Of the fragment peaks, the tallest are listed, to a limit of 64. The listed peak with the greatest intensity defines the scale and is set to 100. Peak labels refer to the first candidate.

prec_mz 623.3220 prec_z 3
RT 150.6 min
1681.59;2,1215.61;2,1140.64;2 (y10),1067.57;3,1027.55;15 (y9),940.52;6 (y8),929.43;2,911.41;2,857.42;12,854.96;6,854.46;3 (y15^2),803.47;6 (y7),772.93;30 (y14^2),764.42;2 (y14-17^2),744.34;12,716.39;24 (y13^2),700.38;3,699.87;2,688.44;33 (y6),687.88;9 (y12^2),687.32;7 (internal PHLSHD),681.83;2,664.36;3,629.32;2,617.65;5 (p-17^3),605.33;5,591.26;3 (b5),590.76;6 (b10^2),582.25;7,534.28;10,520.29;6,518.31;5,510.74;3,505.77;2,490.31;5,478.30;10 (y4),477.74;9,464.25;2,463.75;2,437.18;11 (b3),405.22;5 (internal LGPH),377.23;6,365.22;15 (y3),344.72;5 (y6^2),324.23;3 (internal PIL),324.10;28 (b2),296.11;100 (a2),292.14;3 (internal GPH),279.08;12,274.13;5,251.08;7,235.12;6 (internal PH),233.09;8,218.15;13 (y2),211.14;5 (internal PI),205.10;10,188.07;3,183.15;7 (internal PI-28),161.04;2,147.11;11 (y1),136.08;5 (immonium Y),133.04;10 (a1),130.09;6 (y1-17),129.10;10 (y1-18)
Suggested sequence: C[Carbamidomethyl]YLGPHLSHDPILFAK
Posterior probability: 99%
Modifications: carbamidomethylation on C1
Elemental formula: C87H130N22O22S
Calculated monoisotopic mass: 1866.9451 Da
Matched intensity: 71%
Cleavages seen: 14 of 15
Taxon: Homo sapiens
Observed mass: 1866.944 Da
Residues the ladder does not order: P11-I12

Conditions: Organism(s): Homo sapiens. Conditions of this sample: strain: K562; treatment: none (nuclear proteome); extract: nuclear extract, FASP digest; method: label-free, SAX fractionation; fraction: SAX pH 8. Fragmentation = HCD.